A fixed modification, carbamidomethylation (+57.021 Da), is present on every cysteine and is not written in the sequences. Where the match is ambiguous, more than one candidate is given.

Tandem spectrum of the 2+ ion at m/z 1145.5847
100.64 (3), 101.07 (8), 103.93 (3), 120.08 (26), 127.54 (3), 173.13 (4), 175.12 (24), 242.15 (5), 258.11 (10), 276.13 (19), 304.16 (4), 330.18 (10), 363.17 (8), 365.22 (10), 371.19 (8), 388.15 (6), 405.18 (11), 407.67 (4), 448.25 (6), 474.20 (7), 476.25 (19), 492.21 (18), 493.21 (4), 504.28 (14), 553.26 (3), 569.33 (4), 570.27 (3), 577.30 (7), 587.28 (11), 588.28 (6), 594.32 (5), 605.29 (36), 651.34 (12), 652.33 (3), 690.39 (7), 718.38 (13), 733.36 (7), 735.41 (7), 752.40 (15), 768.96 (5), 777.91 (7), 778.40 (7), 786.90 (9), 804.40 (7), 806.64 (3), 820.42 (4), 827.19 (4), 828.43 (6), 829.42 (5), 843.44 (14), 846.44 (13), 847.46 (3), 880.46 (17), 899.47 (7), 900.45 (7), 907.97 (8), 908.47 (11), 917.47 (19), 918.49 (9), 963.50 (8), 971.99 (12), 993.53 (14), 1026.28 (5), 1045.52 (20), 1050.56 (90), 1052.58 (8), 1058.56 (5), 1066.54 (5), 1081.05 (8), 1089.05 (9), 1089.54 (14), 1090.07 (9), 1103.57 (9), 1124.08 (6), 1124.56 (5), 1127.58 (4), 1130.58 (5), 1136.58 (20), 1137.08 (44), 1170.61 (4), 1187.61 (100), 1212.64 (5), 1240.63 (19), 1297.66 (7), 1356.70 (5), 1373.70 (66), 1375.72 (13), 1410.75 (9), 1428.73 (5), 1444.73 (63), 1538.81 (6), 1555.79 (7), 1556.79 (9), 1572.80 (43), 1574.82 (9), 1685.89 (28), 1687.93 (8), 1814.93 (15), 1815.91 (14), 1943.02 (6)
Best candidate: LSFQELQAWHGLQTFSLER
Confidence: very high, 99%
Elemental formula: C105H156N28O30 | Theoretical neutral mass: 2289.1542 Da | Mass error: +0.3 ppm | Matched intensity: 79% | Cleavages seen: 17 of 18 | Protein: Semaphorin-3B (SEMA3B, Q13214) | Residues: 33-51 | Measured neutral mass: 2289.155 Da | Stretches of unproven order: S16-L17
Ion assignments: 101.07 is immonium Q | 120.08 is immonium F | 173.13 is a2+ | 175.12 is y1+ | 258.11 is internal QE | 276.13 is internal FQ | 304.16 is y2+ | 330.18 is b3-H2O+ | 363.17 is internal SFQ | 371.19 is internal QEL | 405.18 is internal FQE | 448.25 is a4+ | 476.25 is b4+ | 492.21 is internal SFQE | 504.28 is y4+ | 577.30 is a5+ | 587.28 is b5-H2O+ | 594.32 is y10++ | 605.29 is b5+ | 651.34 is y5+ | 690.39 is a6+ | 718.38 is b6+ | 752.40 is y6+ | 777.91 is y13-H2O++ | 778.40 is y13-NH3++ | 786.90 is y13++ | 820.42 is b14++ | 828.43 is b7-H2O+ | 829.42 is b7-NH3+ | 843.44 is y14++ | 846.44 is b7+ | 880.46 is y7+ | 899.47 is b8-H2O+ | 900.45 is b8-NH3+ | 907.97 is y15++ | 908.47 is y15++ isotope | 917.47 is b8+ | 971.99 is y16++ | 993.53 is y8+ | 1045.52 is y17++ | 1050.56 is y9+ | 1089.05 is y18++ | 1103.57 is b9+ | 1136.58 is precursor-H2O++ | 1137.08 is precursor-NH3++ | 1170.61 is y10-NH3+ | 1187.61 is y10+ | 1240.63 is b10+ | 1297.66 is b11+ | 1373.70 is y11+ | 1444.73 is y12+ | 1555.79 is y13-NH3+ | 1556.79 is y13-NH3+ isotope | 1572.80 is y13+ | 1685.89 is y14+ | 1814.93 is y15+

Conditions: Organism: Homo sapiens. Peptides were generated by digestion with trypsin. Fragmentation mode: HCD.